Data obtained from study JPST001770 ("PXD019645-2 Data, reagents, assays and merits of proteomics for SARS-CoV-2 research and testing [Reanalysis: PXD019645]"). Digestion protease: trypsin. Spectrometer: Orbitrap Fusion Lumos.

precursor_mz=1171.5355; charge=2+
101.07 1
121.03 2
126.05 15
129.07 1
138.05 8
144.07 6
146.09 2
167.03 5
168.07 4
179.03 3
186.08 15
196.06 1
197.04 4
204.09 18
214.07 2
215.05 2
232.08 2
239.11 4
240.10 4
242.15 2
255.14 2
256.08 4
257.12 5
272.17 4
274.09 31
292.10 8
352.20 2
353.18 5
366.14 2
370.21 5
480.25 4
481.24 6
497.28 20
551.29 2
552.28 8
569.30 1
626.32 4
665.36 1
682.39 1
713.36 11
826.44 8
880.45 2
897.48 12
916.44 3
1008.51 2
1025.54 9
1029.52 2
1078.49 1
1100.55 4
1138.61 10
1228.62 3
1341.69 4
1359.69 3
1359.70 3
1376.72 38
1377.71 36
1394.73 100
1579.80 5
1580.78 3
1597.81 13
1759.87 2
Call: QQLQALS(O-HexNAc1Hex1NeuAc2)EPQPR
Est. probability: 0.90
Chemical formula: C95H156N22O46
Monoisotopic mass: 2341.0544 Da
Explained intensity: 69%
Bonds covered: 8 of 11
Residues whose order the peaks leave open: P9-Q10, P11-R12
Annotation:
101.07,a1
138.05,HexNAc fragment oxonium
144.07,HexNAc fragment oxonium
168.07,HexNAc-2H2O oxonium
186.08,HexNAc-H2O oxonium
204.09,HexNAc oxonium
239.11,b2-H2O
240.10,b2-NH3
242.15,int(QL)
255.14,y2-NH3
257.12,b2
272.17,y2
274.09,NeuAc-H2O oxonium
292.10,NeuAc oxonium
352.20,b3-H2O
353.18,b3-NH3
366.14,HexHexNAc oxonium
370.21,b3
480.25,b4-H2O
481.24,b4-NH3
497.28,y4
551.29,b5-H2O
552.28,b5-NH3
569.30,b5
626.32,y5
665.36,b6-NH3
682.39,b6
713.36,y6
826.44,y7
880.45,b8-H2O
897.48,y8
1008.51,y9-NH3
1025.54,y9
1138.61,y10
1394.73,Y0
1597.81,Y1